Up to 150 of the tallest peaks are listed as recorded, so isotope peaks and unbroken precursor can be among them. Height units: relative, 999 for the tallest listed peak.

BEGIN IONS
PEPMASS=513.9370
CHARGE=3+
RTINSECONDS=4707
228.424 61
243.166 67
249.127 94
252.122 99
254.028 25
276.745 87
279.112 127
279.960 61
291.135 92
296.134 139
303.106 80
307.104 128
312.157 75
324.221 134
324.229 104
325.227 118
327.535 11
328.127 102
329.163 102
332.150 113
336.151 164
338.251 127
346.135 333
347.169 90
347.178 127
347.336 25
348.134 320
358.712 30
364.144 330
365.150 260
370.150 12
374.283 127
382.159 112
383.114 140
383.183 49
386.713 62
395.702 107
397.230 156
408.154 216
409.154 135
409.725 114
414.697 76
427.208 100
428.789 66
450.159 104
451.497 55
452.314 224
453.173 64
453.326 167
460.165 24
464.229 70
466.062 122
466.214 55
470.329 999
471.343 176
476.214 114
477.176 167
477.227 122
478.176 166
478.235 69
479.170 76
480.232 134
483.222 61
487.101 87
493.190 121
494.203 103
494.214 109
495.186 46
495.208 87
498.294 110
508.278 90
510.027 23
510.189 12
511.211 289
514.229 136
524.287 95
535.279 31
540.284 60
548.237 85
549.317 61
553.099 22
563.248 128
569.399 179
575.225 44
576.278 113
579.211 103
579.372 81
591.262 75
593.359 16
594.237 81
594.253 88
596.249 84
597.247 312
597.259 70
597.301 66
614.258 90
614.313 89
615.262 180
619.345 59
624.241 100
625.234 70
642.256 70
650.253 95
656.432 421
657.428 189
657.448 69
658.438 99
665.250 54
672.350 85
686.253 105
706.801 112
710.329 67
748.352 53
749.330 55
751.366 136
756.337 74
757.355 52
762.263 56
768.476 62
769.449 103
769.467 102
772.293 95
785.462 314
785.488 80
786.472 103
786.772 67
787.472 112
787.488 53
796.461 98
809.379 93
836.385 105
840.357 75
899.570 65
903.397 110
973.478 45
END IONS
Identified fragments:
mz,ion
243.17,y2-NH3
279.11,b2
408.15,b3
470.33,y4
477.18,b4-H2O
495.19,b4
569.40,y5
614.26,a5
624.24,b5-H2O
642.26,b5
656.43,y6
785.49,y7
Proposed sequence: MFESFIESVPLLK (99%)
Mods: none
Elemental formula: C73H114N14O20S
Intensity explained: 17%
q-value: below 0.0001
Neutral mass: 1538.789 Da
Order taken from the database: M1-F2, P10-K13

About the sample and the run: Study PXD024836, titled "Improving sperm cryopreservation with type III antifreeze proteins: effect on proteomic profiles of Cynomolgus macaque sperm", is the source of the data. Experimental condition: organism: Macaca fascicularis; material: sperm. Digested with trypsin. The measurements were made on timsTOF Pro.